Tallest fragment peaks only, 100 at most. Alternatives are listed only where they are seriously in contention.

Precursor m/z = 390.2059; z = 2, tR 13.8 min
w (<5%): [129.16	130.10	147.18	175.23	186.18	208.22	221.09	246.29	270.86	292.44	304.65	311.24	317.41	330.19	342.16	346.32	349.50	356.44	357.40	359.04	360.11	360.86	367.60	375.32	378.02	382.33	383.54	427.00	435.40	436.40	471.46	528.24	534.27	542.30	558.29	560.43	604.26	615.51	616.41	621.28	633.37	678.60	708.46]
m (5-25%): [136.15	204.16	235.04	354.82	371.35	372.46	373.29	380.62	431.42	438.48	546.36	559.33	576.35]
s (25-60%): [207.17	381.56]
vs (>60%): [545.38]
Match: AYNNLGK, 99%
PTMs: none | Calculated mass: 778.3974 Da | Matched intensity: 66% | Cleavages seen: 6 of 6 | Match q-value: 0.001 | Neutral mass: 778.397 Da | Order not fixed by the main ion series: none
Interpreted peaks: y(1)-H2O+ (129.16); Y immonium (136.15); y(1)+ (147.18); y(2)+ (204.16); a(2)+ (207.17); b(2)+ (235.04); y(3)+ (317.41); y(6)++ (354.82); precursor-H2O++ (381.56); y(4)+ (431.42); y(5)+ (545.38); y(5)+ isotope (546.36); b(5)-NH3+ (559.33); b(5)-NH3+ isotope (560.43); b(5)+ (576.35); b(6)-NH3+ (616.41); y(6)+ (708.46)

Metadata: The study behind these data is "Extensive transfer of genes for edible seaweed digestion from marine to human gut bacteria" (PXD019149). Organism: Bacteroides thetaiotaomicron. Conditions of this sample: strain: 3731. The protein sample was treated with trypsin for digestion. MS/MS on LTQ Orbitrap Classic, fragmentation by CID. Expect fragment mass errors of up to 0.5 m/z.